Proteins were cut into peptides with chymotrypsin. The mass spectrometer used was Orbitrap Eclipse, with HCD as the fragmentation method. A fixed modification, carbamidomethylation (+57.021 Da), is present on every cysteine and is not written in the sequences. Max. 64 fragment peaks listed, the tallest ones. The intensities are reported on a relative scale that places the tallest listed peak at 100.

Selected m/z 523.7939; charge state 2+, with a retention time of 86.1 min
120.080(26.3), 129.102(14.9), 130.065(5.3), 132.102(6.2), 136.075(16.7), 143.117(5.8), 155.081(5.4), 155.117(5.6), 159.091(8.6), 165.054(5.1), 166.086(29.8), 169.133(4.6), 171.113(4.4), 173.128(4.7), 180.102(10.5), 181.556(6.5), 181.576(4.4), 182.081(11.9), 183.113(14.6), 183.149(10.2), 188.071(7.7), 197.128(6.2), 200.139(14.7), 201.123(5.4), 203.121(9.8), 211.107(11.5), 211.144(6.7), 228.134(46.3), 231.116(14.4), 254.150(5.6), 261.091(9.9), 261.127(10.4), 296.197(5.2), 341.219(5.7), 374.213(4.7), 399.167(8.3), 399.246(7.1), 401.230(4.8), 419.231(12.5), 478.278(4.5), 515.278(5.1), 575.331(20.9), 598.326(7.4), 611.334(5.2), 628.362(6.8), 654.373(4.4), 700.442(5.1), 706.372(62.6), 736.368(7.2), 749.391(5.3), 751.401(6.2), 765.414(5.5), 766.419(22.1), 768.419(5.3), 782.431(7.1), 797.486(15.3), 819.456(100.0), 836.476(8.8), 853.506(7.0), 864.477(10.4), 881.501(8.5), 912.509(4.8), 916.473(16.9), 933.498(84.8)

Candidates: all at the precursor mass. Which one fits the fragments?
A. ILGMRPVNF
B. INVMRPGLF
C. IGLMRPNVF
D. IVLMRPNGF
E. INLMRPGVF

Choose E, INLMRPGVF. Tally of matched b and y ions: 3 for A, 6 for B, 5 for C, 3 for D and 11 for E.

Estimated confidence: 0.99
Fragment matches: 166.086 = y1; 419.231 = y4; 575.331 = y5; 706.372 = y6; 819.456 = y7; 933.498 = y8; 228.134 = b2; 341.219 = b3; 628.362 = b5; 782.431 = b7; 881.501 = b8; 916.473 = y8-NH3; 211.107 = b2-NH3; 611.334 = b5-NH3; 765.414 = b7-NH3; 864.477 = b8-NH3; 200.139 = a2; 853.506 = a8; 515.278 = prec-NH3(2+); 155.081 = internal PG; 254.150 = internal PGV; 120.080 = imm(F)